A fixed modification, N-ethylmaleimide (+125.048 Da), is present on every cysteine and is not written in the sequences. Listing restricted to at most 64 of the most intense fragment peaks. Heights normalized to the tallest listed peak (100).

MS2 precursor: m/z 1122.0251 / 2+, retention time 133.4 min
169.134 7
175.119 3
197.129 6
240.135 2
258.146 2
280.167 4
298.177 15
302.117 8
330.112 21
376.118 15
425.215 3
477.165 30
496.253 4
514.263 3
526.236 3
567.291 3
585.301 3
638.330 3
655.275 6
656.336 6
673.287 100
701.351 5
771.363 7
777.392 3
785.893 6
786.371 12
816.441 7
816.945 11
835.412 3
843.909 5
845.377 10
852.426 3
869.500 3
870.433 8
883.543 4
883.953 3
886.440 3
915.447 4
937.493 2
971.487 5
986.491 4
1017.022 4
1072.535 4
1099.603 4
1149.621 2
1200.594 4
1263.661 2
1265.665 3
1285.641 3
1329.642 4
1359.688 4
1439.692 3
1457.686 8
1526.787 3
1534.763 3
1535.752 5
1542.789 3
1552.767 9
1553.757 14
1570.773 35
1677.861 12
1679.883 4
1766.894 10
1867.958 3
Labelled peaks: {"376.12": "y2 +CE", "477.17": "y3 +T", "673.29": "y5 +PV", "786.37": "y6 +L", "258.15": "b2 +EK", "514.26": "b5 +NAA", "585.30": "b6 +A", "656.34": "b7 +A", "771.36": "b8 +D", "870.43": "b9 +V", "971.49": "b10 +T", "1072.54": "b11 +T", "1200.59": "b12 +Q", "1329.64": "b13 +E", "1457.69": "b14 +Q", "1570.77": "b15 +L", "785.89": "b15(2+)", "1766.89": "b17 +PV", "883.95": "b17(2+)", "1867.96": "b18 +T", "655.28": "y5-18", "240.14": "b2-18", "425.22": "b4-18", "496.25": "b5-18", "567.29": "b6-18", "638.33": "b7-18", "852.43": "b9-18", "1439.69": "b14-18", "1552.77": "b15-18", "1553.76": "b15-17", "169.13": "internal PV-28", "197.13": "internal PV", "280.17": "internal PVT-18", "298.18": "internal PVT", "302.12": "internal TC-28", "330.11": "internal TC", "526.24": "internal PVTC"}
Likeliest peptide: EKNAAAADVTTQEQLPVTCE [very strong, 99%]
PTMs: only the fixed ones; Formula: C93H151N25O37S; Calculated mass: 2242.0423 Da; Precursor error: -3.0 ppm; Backbone bonds with an ion: 14 of 19; From protein: A-kinase anchor protein 200 (Akap200, Q9VLL3); Neutral mass: 2242.036 Da; Stretches of unproven order: E1-K2, N3-A5, P16-V17, C19-E20

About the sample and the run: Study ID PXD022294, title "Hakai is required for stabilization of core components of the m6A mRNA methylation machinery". The sample comes from Drosophila melanogaster. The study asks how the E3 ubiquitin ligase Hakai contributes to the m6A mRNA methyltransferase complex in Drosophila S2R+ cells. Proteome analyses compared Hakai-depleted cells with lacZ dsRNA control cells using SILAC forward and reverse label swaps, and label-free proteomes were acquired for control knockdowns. Experimental condition: strain: S2R+; material: cells; genotype: control knockdown (lacZ dsRNA). The proteins underwent trypsin digestion. Spectra from Q Exactive Plus, fragmentation method HCD.